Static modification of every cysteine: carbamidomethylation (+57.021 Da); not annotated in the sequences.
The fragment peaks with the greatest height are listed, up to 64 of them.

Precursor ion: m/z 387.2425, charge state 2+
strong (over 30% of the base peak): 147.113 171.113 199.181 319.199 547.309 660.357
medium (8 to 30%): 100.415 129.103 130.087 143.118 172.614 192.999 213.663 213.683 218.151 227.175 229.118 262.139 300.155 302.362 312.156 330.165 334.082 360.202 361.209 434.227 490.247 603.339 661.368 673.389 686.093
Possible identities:
- LILDTAK, 0.98
Mods: none | Calculated monoisotopic mass: 772.4695 Da | Matched intensity: 49% | Bond coverage: 5 of 6 | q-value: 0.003 | From protein: Phosphatidylinositol 4-kinase STT4 (STT4, P37297) | Organism: Saccharomyces cerevisiae | Precursor neutral mass: 772.470 Da
Peak identities:
y1-18 129.10
y1-17 130.09
y1 147.11
a2 199.18
y2 218.15
b2 227.18
int. LD 229.12
int. LDT-18 312.16
y3 319.20
int. LDT 330.17
y4 434.23
y5 547.31

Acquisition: The sample under study is from Saccharomyces cerevisiae. Conditions of this sample: material: isolated mitochondria; extract: digitonin-solubilised protein complexes, blue native gel slice; fraction: gel slice 113. The peptides come from proteins digested with trypsin. Note that the instrument was Orbitrap Exploris 480.